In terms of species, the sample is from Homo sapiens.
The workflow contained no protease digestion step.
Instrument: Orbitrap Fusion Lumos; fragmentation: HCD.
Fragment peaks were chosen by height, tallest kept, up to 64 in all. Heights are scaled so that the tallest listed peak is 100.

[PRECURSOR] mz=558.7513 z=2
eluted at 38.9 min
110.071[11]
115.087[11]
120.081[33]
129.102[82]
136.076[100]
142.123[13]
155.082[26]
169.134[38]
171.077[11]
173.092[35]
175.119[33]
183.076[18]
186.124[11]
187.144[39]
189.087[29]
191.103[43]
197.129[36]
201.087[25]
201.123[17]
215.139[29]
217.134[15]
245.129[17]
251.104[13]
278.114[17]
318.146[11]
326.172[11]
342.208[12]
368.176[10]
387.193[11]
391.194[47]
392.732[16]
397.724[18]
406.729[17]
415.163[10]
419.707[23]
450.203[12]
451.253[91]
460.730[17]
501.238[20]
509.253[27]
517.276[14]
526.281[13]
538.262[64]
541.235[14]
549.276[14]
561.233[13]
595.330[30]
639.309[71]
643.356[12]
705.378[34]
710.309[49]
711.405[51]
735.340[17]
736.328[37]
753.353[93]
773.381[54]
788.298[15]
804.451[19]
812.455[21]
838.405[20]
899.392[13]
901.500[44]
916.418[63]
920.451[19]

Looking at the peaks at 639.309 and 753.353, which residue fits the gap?
The two peaks differ by 114.044; this matches asparagine (N), residue mass 114.043.

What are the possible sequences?
EAYNTFSER 0.99

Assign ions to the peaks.
m/z 120.08: F immonium
m/z 136.08: Y immonium
m/z 173.09: a2
m/z 175.12: y1
m/z 183.08: b2-H2O
m/z 201.09: b2
m/z 368.18: y6-H2O++
m/z 391.19: y3
m/z 450.20: y7-NH3++
m/z 538.26: y4
m/z 561.23: b5-H2O
m/z 639.31: y5
m/z 735.34: y6-H2O
m/z 736.33: y6-NH3
m/z 753.35: y6
m/z 899.39: y7-NH3
m/z 916.42: y7

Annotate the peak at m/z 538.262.
The peak at m/z 538.262 comes from y4, that is, the last 4 residues (FSER), charge 1+.

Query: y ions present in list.
y1, y3, y4, y5, y6 and y7.

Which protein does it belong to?
Coagulation factor V (F5, P12259), residues 1054 to 1062.

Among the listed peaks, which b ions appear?
b2.